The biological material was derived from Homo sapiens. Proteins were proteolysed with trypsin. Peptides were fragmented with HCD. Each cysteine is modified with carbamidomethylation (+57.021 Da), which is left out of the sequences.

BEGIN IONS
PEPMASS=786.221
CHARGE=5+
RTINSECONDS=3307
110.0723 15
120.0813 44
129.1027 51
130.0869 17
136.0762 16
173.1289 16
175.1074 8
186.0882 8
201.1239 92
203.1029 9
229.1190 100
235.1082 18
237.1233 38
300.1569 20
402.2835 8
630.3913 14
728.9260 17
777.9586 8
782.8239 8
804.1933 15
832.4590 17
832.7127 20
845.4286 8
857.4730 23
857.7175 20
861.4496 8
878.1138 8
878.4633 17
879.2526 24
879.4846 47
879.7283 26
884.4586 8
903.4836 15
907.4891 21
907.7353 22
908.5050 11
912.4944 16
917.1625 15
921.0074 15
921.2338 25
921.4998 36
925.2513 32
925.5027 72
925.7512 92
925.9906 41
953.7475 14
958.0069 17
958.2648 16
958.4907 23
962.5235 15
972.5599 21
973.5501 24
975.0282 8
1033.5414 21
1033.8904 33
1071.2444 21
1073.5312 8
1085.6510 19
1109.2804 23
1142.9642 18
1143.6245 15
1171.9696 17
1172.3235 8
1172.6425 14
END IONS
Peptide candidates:
1. VEANSTLLN(deam)VHIVFEGEKEFDQNVKLWGVIDVKR - 35%
2. VEAN(deam)STLLNVHIVFEGEKEFDQNVKLWGVIDVKR - 30%
3. VEANSTLLNVHIVFEGEKEFDQNVKLWGVIDVKR picked at isotope +1 - 15%
Protein: Cysteine and histidine-rich domain-containing protein 1 (CHORDC1, Q9UHD1); Organism: Homo sapiens
Fragment assignments (first sequence): H immonium (110.0723), F immonium (120.0813), a2 (201.1239), b2 (229.1190), b3 (300.1569), y3 (402.2835), y5 (630.3913), y13²⁺ (777.9586), parent-NH3⁵⁺ (782.8239), y24³⁺ (962.5235), y8 (972.5599), y26³⁺ (1033.8904), y9 (1085.6510), y28³⁺ (1109.2804), y29³⁺ (1142.9642), y30³⁺ (1171.9696)